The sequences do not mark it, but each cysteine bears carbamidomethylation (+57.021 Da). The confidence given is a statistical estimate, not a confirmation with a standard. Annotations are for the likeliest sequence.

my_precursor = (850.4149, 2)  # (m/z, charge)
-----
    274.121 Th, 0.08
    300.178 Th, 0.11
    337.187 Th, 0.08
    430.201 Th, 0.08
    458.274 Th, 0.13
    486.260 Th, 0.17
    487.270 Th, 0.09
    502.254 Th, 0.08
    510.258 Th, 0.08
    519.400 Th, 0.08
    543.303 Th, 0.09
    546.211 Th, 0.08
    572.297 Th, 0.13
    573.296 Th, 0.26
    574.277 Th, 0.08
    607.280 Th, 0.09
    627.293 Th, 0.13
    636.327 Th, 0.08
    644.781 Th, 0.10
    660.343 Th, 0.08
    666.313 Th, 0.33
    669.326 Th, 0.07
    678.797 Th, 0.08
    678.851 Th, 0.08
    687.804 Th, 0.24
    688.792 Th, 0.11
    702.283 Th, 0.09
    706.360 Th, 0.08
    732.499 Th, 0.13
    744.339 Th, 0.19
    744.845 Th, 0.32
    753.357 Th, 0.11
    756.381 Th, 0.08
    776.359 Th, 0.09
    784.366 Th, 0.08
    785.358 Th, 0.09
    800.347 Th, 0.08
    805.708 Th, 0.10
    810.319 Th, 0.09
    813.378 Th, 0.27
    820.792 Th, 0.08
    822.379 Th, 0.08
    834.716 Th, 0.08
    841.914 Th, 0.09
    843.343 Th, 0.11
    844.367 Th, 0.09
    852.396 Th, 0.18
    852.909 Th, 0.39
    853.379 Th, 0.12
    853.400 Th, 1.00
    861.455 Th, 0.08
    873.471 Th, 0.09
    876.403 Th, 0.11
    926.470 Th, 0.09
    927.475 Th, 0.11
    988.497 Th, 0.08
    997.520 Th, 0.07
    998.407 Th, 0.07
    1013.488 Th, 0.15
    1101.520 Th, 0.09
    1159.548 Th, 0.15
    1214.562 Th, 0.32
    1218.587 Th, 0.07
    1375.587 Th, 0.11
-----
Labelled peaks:
458.274	a4
486.260	b4
543.303	b5
666.313	y6
669.326	b7-H2O
678.797	y13-H2O++
687.804	y13++
744.339	y14++
744.845	y14++ 13C
756.381	b8-H2O
813.378	y7
841.914	prec-NH3++
926.470	y8
1013.488	y9
1214.562	y12
Possible identities:
* VLLCGGSSLFTGFEGR (prob. 99%)
Modifications: only the fixed ones
Theoretical neutral mass: 1698.8399 Da
Precursor mass error: -14.5 ppm
Intensity explained: 31%
Bonds covered: 8 of 15
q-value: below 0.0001
Measured neutral mass: 1698.815 Da
Termini: one end was not made by the enzyme
Order taken from the database: V1-L2, G6-S7, T11-R16

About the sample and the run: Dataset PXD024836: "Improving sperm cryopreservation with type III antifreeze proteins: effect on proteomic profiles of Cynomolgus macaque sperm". Conditions of this sample: organism: Macaca fascicularis; material: sperm. Digest: trypsin. Data were collected on timsTOF Pro.